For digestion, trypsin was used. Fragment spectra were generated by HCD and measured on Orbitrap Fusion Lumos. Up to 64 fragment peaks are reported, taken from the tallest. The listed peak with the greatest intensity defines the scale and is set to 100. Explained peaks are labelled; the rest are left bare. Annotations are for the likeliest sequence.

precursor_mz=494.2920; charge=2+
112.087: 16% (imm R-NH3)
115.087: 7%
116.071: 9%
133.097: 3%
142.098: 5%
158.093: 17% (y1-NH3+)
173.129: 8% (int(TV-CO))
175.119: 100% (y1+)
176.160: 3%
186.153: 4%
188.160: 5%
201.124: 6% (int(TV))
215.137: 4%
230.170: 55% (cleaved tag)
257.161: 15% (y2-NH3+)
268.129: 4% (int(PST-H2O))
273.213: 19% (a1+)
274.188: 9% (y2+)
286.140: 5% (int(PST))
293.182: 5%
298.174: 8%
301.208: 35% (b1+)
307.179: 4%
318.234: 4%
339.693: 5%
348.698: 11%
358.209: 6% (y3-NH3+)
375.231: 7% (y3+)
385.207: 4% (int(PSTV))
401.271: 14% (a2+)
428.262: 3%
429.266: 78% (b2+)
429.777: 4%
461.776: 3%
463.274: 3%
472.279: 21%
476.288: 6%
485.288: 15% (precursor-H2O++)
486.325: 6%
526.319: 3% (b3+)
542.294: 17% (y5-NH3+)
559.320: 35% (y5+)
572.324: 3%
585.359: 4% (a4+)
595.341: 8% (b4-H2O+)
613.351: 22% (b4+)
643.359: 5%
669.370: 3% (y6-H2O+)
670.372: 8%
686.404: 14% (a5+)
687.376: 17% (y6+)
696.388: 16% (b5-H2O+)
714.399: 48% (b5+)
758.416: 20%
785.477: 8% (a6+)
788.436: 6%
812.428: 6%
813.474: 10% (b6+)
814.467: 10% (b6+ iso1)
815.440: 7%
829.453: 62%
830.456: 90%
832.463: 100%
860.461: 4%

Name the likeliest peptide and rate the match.
(+229.16)-AQPSTVR 0.99

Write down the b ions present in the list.
b1, b2, b3, b4, b5 and b6.

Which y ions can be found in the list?
y1, y2, y3, y5 and y6.